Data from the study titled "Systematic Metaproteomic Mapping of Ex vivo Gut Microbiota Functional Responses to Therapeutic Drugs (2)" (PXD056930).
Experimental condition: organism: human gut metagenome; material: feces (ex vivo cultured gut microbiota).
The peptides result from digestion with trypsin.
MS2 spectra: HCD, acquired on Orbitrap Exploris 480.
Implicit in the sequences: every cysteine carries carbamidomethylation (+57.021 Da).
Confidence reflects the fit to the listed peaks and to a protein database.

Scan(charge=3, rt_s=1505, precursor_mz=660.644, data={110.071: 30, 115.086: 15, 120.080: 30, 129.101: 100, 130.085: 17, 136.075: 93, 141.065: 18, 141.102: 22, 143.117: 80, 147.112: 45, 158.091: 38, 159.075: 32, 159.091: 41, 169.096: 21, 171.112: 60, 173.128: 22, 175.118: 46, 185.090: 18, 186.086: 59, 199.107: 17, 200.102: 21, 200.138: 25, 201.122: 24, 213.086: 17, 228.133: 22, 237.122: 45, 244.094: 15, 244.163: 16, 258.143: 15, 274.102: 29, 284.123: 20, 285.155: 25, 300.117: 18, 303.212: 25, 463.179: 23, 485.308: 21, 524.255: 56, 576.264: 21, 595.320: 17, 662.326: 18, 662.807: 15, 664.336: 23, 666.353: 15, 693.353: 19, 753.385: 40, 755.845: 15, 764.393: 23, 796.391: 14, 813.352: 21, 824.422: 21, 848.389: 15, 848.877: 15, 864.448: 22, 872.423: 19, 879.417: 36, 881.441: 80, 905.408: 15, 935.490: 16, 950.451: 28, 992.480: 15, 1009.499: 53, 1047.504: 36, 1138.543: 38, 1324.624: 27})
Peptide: VANANGEWEQGASAYEKR 99%
Modifications: none
Chemical formula: C84H126N26O30
Monoisotopic mass: 1978.9133 Da
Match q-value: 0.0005
Measured neutral mass: 1978.910 Da
Cleavage: one end was not made by the enzyme
Residues the ladder does not order: V1-A2, A4-N5, G6-E7, Y15-E16
Fragment annotation: y1 = 175.118; y2 = 303.212; y4 = 595.320; y5 = 666.353; y6 = 753.385; y7 = 824.422; y8 = 881.441; y9 = 1009.499; y10 = 1138.543; y11 = 1324.624; y13^2+ = 755.845; y15^2+ = 848.389; y16^2+ = 905.408; b2 = 171.112; b3 = 285.155; y1-NH3 = 158.091; y9-NH3 = 992.480; a2 = 143.117; internal AS-H2O = 141.065; internal AS = 159.075; internal AN = 186.086; internal EK = 258.143; Y immonium = 136.075; W immonium = 159.091